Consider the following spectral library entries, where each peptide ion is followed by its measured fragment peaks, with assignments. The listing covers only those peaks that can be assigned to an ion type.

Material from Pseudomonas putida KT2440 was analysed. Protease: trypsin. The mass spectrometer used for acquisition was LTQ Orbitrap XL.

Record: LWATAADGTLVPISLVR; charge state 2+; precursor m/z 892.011
[159.0912, 21] "imm(W)"
[175.1190, 6] "y1"
[272.1759, 58] "a2"
[300.1702, 100] "b2"
[684.4406, 96] "y6"
[783.5013, 21] "y7"
[896.5927, 11] "y8"
[1054.6619, 48] "y10"
[1169.6936, 46] "y11"
[1240.7222, 49] "y12"
[1311.7655, 22] "y13"
[1412.8219, 12] "y14"
ID confidence: 99%

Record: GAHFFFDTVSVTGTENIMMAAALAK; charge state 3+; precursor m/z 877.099
[266.1238, 17] "b3"
[331.2333, 10] "y3"
[402.2701, 11] "y4"
[413.1891, 5] "b4"
[462.2106, 5] "b8++"
[473.3054, 11] "y5"
[544.3427, 21] "y6"
[546.2533, 19] "b10-H2O++"
[675.3857, 41] "y7"
[707.3276, 5] "b6"
[806.4267, 100] "y8"
[822.3535, 5] "b7"
[905.3923, 12] "b8-H2O"
[919.5204, 10] "y9"
[923.4033, 31] "b8"
[1004.4553, 14] "b9-H2O"
[1022.4709, 24] "b9"
[1033.5511, 34] "y10"
[1091.4910, 61] "b10-H2O"
[1109.5062, 20] "b10"
[1162.5922, 18] "y11"
[1190.5503, 11] "b11-H2O"
[1320.6572, 48] "y13"
[1421.7216, 34] "y14"
ID confidence: 99%

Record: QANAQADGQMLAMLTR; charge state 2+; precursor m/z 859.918
[157.1332, 6] "internal LA-CO"
[175.1186, 19] "y1"
[185.1287, 5] "internal LA"
[200.1026, 32] "b2"
[276.1664, 12] "y2"
[297.1191, 65] "b3-NH3"
[314.1467, 21] "b3"
[368.1551, 61] "b4-NH3"
[385.1803, 6] "b4"
[389.2502, 6] "y3"
[520.2869, 13] "y4"
[591.3284, 33] "y5"
[704.4147, 6] "y6"
[835.4647, 37] "y7"
[850.9116, 67] "p-H2O++"
[1020.5320, 48] "y9"
[1135.5531, 69] "y10"
[1206.5914, 100] "y11"
[1334.6606, 39] "y12"
[1405.6947, 12] "y13"
[1519.7339, 11] "y14"
ID confidence: 99%